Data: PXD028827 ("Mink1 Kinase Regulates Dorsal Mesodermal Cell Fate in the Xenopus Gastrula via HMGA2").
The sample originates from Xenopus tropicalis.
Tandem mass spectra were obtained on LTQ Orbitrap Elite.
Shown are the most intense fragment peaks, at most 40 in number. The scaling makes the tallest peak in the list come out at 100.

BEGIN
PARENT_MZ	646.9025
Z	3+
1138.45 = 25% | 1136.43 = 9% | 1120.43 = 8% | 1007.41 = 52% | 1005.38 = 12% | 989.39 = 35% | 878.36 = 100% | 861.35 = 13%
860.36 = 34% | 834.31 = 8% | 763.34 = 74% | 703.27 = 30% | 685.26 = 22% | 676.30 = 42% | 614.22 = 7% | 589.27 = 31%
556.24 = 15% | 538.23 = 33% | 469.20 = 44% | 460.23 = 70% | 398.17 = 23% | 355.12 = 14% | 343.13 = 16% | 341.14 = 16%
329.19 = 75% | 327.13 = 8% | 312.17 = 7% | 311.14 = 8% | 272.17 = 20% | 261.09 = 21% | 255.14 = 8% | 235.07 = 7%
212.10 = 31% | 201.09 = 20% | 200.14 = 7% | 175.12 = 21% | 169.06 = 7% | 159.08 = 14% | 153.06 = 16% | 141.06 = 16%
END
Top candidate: AS[Phospho]AEGASM[Oxidation]MEDSSEMGPR [high]; alternatively ASAEGAS[Phospho]M[Oxidation]MEDSSEMGPR [very low]
Modifications: phosphorylation on S2 and oxidation on M8
Mass error: +0.7 ppm
Backbone bonds with an ion: 10 of 17
Order taken from the database: A1-M8
Peak labels (best match): y8 = 878.36 | y3 = 329.19 | y7 = 763.34 | y4 = 460.23 | y9 = 1007.41 | b6-H3PO4 = 469.20 | y6 = 676.30 | y9-H2O = 989.39 | y8-H2O = 860.36 | y5 = 589.27 | b3-H3PO4 = 212.10 | b8-H3PO4 = 703.27 | y10 = 1138.45 | b5-H3PO4 = 398.17 | y1 = 175.12 | int(ME) = 261.09 | int(AE) = 201.09 | y2 = 272.17 | b2-H3PO4 = 141.06 | b4-H3PO4 = 341.14 | b7-H3PO4 = 556.24 | int(AS) = 159.08 | y8-H2O M+1 = 861.35 | y2-NH3 = 255.14 | b9-H3PO4 = 834.31 | y10-H2O = 1120.43 | int(SM[Oxidation]) = 235.07 | y3-NH3 = 312.17